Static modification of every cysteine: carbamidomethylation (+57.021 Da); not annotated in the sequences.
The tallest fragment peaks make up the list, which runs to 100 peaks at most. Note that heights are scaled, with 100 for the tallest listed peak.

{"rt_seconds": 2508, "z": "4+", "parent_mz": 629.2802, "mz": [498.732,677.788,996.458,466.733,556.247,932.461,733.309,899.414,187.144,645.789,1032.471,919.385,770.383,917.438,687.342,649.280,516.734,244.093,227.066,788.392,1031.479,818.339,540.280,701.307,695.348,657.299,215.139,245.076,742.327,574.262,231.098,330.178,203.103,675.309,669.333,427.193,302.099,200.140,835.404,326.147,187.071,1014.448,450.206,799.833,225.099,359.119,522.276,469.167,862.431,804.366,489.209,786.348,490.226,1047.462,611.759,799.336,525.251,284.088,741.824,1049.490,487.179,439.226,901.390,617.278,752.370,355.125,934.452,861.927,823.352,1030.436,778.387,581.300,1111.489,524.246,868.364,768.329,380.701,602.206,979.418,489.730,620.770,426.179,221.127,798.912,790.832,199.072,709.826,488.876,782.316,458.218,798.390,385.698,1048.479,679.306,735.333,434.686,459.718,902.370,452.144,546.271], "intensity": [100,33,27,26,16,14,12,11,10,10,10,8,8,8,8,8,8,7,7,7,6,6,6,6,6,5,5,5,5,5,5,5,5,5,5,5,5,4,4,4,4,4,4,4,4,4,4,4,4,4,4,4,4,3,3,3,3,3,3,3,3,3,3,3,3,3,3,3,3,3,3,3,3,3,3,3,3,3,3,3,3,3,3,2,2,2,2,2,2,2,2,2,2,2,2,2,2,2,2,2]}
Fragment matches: 581.300 [y4] | 695.348 [y5 +N] | 899.414 [y7 +GM(+15.99)] | 450.206 [y7(2+)] | 996.458 [y8 +P] | 498.732 [y8(2+)] | 1111.489 [y9 +D] | 556.247 [y9(2+)] | 620.770 [y10(2+) +E] | 649.280 [y11(2+) +G] | 677.788 [y12(2+) +G] | 741.824 [y13(2+) +Q] | 799.336 [y14(2+) +D] | 215.139 [b2 +IT] | 439.226 [b4 +SH] | 540.280 [b5 +T] | 687.342 [b6 +F] | 788.392 [b7 +T] | 917.438 [b8 +E] | 1032.471 [b9 +D] | 516.734 [b9(2+)] | 778.387 [y6-CH4SO] | 835.404 [y7-CH4SO] | 932.461 [y8-CH4SO] | 979.418 [y8-NH3] | 466.733 [y8-CH4SO(2+)] | 489.730 [y8-H2O(2+)] | 490.226 [y8-NH3(2+)] | 524.246 [y9-CH4SO(2+)] | 611.759 [y10-H2O(2+)] | 617.278 [y11-CH4SO(2+)] | 645.789 [y12-CH4SO(2+)] | 733.309 [y13-NH3(2+)] | 790.832 [y14-NH3(2+)] | 522.276 [b5-H2O] | 669.333 [b6-H2O] | 770.383 [b7-H2O] | 385.698 [b7-H2O(2+)] | 1014.448 [b9-H2O] | 799.833 [b15-NH3(2+)] | 187.144 [a2] | 187.071 [int. GE] | 203.103 [int. TE-CO] | 225.099 [int. SH] | 227.066 [int. ED-H2O] | 231.098 [int. TE] | 244.093 [int. DQ] | 245.076 [int. ED] | 284.088 [int. GED-H2O] | 302.099 [int. GED] | 326.147 [int. TSH] | 359.119 [int. GGED] | 427.193 [int. TSHT] | 742.327 [y13(2+)+i]
Candidate peptides: {"ITSHTFTEDQGGEDPGM(+15.99)NYRDK": 0.90}
Modified residues: oxidation on M17
Chemical formula: C104H156N30O41S
Matched intensity: 75%
Bond coverage: 15 of 21
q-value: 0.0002
Stretches of unproven order: I1-T2, S3-H4, G16-M17, Y19-K22

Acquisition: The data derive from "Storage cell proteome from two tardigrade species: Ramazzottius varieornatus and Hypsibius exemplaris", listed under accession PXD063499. The study covers Ramazzottius varieornatus and Hypsibius exemplaris. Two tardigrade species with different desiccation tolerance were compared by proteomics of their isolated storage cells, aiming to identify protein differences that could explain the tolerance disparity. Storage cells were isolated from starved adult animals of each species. Storage cells from 100 starved adults per replicate isolated in HBSS, filtered (35 µm), processed with iST kit (lysis, trypsin digestion); nanoLC C18 120 min gradient, Orbitrap Exploris 480 with FAIMS (CV -45/-60), DDA HCD. The sample: material: storage cells; treatment: starved 48 h. The proteins underwent trypsin digestion. Instrument = Orbitrap Exploris 480; fragmentation = HCD.